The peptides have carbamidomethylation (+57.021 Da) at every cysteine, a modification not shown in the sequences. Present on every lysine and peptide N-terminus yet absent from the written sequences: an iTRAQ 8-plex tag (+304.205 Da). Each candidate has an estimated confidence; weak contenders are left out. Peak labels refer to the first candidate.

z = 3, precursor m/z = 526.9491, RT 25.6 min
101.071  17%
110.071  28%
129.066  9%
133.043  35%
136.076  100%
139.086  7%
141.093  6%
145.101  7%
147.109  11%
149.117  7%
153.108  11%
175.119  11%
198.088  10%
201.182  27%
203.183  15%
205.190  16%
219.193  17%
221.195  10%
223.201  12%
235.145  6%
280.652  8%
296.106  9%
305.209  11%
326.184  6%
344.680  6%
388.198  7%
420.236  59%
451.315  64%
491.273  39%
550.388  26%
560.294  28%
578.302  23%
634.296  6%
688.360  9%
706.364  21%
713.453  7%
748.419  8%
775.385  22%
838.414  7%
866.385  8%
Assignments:
m/z 451.32: y1+ +K
m/z 550.39: y2+ +V
m/z 713.45: y3+ +Y
m/z 420.24: b1+ +D
m/z 491.27: b2+ +A
m/z 578.30: b3+ +S
m/z 706.36: b4+ +Q
m/z 866.39: b5+ +C
m/z 560.29: b3-H2O+
m/z 688.36: b4-H2O+
m/z 101.07: Imm-Q
m/z 133.04: Imm-C(cam)
m/z 136.08: Imm-Y
m/z 305.21: intact tag
Sequence: DASQCYVK, 0.99
Formula: C54[13C]14H111N17[15N]2O21S
Monoisotopic mass: 1577.8333 Da
Intensity explained: 61%
Backbone bonds with an ion: 7 of 7
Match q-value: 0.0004
Protein: thioredoxin-disulfide reductase (NADPH) (TXNRD2, A0A8C2S5F3)
Residues: 570-577
Species: Capra hircus
Residues the ladder does not order: none

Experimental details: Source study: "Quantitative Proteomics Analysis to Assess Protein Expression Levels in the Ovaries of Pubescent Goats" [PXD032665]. The biological material was derived from Capra hircus. Recorded for this sample: strain: Anhui white goat; material: ovary; itraq mix: prepubertal and pubertal ovaries. Enzyme: trypsin. Analysis was carried out on Q Exactive HF.